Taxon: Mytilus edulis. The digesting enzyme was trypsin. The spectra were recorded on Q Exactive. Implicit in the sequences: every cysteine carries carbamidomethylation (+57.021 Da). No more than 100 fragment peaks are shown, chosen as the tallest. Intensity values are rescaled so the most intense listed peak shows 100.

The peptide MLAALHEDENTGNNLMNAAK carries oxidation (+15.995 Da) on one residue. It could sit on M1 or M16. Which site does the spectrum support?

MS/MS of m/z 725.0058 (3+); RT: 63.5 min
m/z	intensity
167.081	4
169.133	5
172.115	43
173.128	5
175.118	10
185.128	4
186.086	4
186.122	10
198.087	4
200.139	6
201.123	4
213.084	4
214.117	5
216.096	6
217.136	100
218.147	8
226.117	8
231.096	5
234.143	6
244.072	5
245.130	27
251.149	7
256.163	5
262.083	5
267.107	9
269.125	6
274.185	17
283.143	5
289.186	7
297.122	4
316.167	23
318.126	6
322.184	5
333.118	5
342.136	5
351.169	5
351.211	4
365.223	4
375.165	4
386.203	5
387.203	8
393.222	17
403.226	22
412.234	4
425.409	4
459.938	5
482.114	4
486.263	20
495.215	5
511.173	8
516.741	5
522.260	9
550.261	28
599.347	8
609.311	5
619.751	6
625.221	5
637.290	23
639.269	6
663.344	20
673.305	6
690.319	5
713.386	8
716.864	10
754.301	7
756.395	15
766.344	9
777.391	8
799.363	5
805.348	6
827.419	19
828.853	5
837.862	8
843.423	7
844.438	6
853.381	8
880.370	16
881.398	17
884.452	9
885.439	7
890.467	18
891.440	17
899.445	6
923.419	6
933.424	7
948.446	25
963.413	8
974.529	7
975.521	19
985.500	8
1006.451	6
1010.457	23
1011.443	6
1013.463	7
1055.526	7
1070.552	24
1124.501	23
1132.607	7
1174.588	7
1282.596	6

The site that agrees with b2 at 245.130, y5 at 550.261 and b9 at 1010.457 is M16 and not M1. The site is M16, and the peptide is written MLAALHEDENTGNNLM[Oxidation]NAAK.

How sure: firm
Assignments:
217.136	a2
550.261	y5
245.130	b2
948.446	y9
1010.457	b9
1124.501	b10
316.167	b3
403.226	y4
663.344	y6
486.263	y5-CH4SO
891.440	y8
881.398	b8
393.222	int AALH
884.452	y9-CH4SO
985.500	y10-CH4SO
599.347	y6-CH4SO
777.391	y7
218.147	y2
511.173	int HEDE
713.386	y7-CH4SO
387.203	b4
289.186	y3
200.139	y2-H2O
256.163	int LAA
495.215	int LHED
322.184	int ALH
828.853	y15-NH3 2+
333.118	int M[Oxidation]NA
386.203	y4-NH3
516.741	y10-NH3 2+
375.165	int NLM[Oxidation]
201.123	y2-NH3